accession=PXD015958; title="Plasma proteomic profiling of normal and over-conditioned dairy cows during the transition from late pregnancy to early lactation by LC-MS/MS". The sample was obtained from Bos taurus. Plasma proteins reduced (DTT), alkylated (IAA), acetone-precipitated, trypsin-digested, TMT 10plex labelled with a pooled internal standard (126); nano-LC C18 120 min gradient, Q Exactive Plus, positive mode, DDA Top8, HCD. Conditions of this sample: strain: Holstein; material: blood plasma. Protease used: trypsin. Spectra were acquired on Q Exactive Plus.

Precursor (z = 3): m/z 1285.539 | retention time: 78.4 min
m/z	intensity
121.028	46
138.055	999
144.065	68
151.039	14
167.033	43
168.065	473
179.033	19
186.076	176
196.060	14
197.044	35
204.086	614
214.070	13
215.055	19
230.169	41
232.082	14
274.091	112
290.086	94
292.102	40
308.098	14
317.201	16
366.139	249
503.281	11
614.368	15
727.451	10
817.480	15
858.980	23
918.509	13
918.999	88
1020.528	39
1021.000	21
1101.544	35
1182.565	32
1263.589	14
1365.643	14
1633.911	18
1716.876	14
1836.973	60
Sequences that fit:
1. (tmt)-SWPAVGN(HexNAc4Hex5NeuAc1NeuGc1)C(cam)SSAIR (0.90)
Mods: a TMT 6/10/11-plex tag on the N-terminus, an N-glycan of composition HexNAc4Hex5NeuAc1NeuGc1 on N7 and carbamidomethylation on C8; Formula: C151[13C]4H249N26[15N]O83S; Monoisotopic mass: 3853.5919 Da; Intensity explained: 85%; Bonds covered: 3 of 12; From protein: Hemopexin (HPX, Q3SZV7); Position in protein: 182-194; Organism: Bos taurus; Neutral mass: 3853.595 Da
Annotation: {"b1": 317.20, "b2": 503.28, "b8": 1101.54, "HexNAc fragment": 138.06, "HexNAc fragment": 144.07, "HexNAc-2H2O": 168.07, "HexNAc-H2O": 186.08, "HexNAc": 204.09, "NeuAc-H2O": 274.09, "NeuGc-H2O": 290.09, "NeuAc": 292.10, "NeuGc": 308.10, "HexHexNAc": 366.14, "Y4^2": 1182.57, "Y5^2": 1263.59, "intact tag": 230.17}